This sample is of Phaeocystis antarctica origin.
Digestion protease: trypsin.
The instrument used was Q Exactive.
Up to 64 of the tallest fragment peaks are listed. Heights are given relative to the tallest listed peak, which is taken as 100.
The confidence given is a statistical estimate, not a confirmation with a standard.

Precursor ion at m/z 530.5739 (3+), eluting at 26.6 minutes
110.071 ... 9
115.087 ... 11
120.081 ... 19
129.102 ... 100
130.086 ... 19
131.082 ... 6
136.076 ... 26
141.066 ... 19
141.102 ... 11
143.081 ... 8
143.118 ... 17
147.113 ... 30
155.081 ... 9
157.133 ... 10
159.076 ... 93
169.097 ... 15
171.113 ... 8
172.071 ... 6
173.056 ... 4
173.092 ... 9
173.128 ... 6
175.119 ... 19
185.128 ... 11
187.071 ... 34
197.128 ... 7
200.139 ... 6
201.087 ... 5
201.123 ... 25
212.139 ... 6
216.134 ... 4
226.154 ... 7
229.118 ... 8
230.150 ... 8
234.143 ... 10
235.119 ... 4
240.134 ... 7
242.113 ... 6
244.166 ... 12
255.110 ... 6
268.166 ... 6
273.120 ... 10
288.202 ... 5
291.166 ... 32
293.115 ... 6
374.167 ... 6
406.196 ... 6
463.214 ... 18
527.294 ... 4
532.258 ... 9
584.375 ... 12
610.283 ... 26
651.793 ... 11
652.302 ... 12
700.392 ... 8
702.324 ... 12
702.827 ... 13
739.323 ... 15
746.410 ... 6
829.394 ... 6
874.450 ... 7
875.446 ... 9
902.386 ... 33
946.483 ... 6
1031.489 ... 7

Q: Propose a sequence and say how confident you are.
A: DATGNTKYEFGDGSK
Conf.: 99%

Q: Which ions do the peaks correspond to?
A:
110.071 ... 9 ?
115.087 ... 11 ?
120.081 ... 19 imm F
129.102 ... 100 y(1)-H2O
130.086 ... 19 y(1)-NH3
131.082 ... 6 ?
136.076 ... 26 imm Y
141.066 ... 19 ?
141.102 ... 11 ?
143.081 ... 8 ?
143.118 ... 17 ?
147.113 ... 30 y(1)
155.081 ... 9 int AT-H2O
157.133 ... 10 ?
159.076 ... 93 a(2)
169.097 ... 15 ?
171.113 ... 8 ?
172.071 ... 6 int GN
173.056 ... 4 int GD
173.092 ... 9 int AT
173.128 ... 6 ?
175.119 ... 19 ?
185.128 ... 11 ?
187.071 ... 34 b(2)
197.128 ... 7 ?
200.139 ... 6 ?
201.087 ... 5 ?
201.123 ... 25 ?
212.139 ... 6 int TK-H2O
216.134 ... 4 y(2)-H2O
226.154 ... 7 ?
229.118 ... 8 ?
230.150 ... 8 int TK
234.143 ... 10 y(2)
235.119 ... 4 ?
240.134 ... 7 ?
242.113 ... 6 ?
244.166 ... 12 ?
255.110 ... 6 int TGN-H2O
268.166 ... 6 ?
273.120 ... 10 int TGN
288.202 ... 5 ?
291.166 ... 32 y(3)
293.115 ... 6 int YE
374.167 ... 6 int TGNT
406.196 ... 6 y(4)
463.214 ... 18 y(5)
527.294 ... 4 ?
532.258 ... 9 ?
584.375 ... 12 ?
610.283 ... 26 y(6)
651.793 ... 11 ?
652.302 ... 12 ?
700.392 ... 8 ?
702.324 ... 12 y(13)++
702.827 ... 13 y(13)++ M+1
739.323 ... 15 y(7)
746.410 ... 6 ?
829.394 ... 6 ?
874.450 ... 7 ?
875.446 ... 9 ?
902.386 ... 33 y(8)
946.483 ... 6 ?
1031.489 ... 7 ?

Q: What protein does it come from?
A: Uncharacterized protein (PANT1444_LOCUS12939, A0A7S0EUG5), residues 64 to 78.

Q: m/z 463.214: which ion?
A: At m/z 463.214 the ion is y(5), which denotes the last 5 residues (GDGSK), charge 1+.